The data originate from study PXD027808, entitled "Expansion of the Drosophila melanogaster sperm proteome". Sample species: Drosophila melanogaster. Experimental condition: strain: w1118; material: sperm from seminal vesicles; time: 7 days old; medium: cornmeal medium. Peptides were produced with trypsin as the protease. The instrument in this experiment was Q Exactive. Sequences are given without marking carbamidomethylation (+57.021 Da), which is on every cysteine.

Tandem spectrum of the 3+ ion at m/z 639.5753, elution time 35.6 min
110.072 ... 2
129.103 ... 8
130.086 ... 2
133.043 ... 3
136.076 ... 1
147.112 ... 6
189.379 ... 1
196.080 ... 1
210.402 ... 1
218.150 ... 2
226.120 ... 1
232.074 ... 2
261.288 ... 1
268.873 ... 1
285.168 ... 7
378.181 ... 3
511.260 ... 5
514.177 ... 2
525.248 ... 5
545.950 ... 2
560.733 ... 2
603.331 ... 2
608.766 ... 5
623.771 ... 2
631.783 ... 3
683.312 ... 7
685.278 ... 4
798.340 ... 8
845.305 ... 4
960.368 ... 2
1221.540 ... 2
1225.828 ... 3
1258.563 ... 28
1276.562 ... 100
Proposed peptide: RQPEGDDCNCCFCAK, very strong
PTMs: only the fixed ones
Chemical formula: C73H113N25O28S4
Matched intensity: 29%
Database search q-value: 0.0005
Protein match: LP03867p (Dmel\CG3517, Q9VDW9)
Location: 205-219
Organism: Drosophila melanogaster
Peak identities: 129.103 (y1-H2O), 130.086 (y1-NH3), 133.043 (Imm-C(cam)), 147.112 (y1), 218.150 (y2), 285.168 (b2), 378.181 (y3), 511.260 (b4), 514.177 (PEGDD internal), 525.248 (y4), 683.312 (b6), 685.278 (y5), 798.340 (b7), 845.305 (y6)